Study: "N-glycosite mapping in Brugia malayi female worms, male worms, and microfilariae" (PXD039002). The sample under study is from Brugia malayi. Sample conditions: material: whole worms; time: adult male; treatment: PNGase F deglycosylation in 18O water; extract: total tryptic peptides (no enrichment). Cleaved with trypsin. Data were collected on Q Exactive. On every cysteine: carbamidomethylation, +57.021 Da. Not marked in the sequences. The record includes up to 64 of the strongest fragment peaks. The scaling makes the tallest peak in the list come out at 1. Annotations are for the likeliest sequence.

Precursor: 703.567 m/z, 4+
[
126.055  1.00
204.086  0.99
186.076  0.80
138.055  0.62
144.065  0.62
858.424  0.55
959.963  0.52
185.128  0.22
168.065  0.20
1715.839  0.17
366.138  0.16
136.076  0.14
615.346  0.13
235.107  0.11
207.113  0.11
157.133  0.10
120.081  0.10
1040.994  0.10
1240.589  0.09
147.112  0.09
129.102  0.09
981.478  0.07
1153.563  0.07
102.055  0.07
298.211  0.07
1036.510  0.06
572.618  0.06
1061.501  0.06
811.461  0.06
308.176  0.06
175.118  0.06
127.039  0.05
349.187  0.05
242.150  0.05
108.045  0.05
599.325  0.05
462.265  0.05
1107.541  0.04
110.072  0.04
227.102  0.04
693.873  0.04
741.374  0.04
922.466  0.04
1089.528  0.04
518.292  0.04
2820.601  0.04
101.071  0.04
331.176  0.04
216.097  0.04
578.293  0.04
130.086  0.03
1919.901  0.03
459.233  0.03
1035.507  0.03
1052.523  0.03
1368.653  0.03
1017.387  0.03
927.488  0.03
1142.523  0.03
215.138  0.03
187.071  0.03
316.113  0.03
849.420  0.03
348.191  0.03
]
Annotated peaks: imm. Q = 101.071; imm. H = 110.072; imm. F = 120.081; HexNAc fragment oxonium = 138.055; HexNAc fragment oxonium = 144.065; HexNAc-2H2O oxonium = 168.065; y1 = 175.118; HexNAc-H2O oxonium = 186.076; HexNAc oxonium = 204.086; a2 = 207.113; internal QS = 216.097; b2 = 235.107; internal IQ = 242.150; b3 = 348.191; HexHexNAc oxonium = 366.138; y4 = 462.265; Y0³⁺ = 572.618; y5 = 599.325; y14²⁺ = 741.374; Y0²⁺ = 858.424; Y1²⁺ = 959.963; y9 = 981.478; y10 = 1052.523; y11 = 1153.563; y12 = 1240.589; y13 = 1368.653; Y0 = 1715.839
Rank 1: SFIQSTATSGHHSISR with O-linked sugar of composition HexNAc3Hex3 (+1095.397 Da) (unlocalised) (confidence 90%)
Neutral mass: 2810.239 Da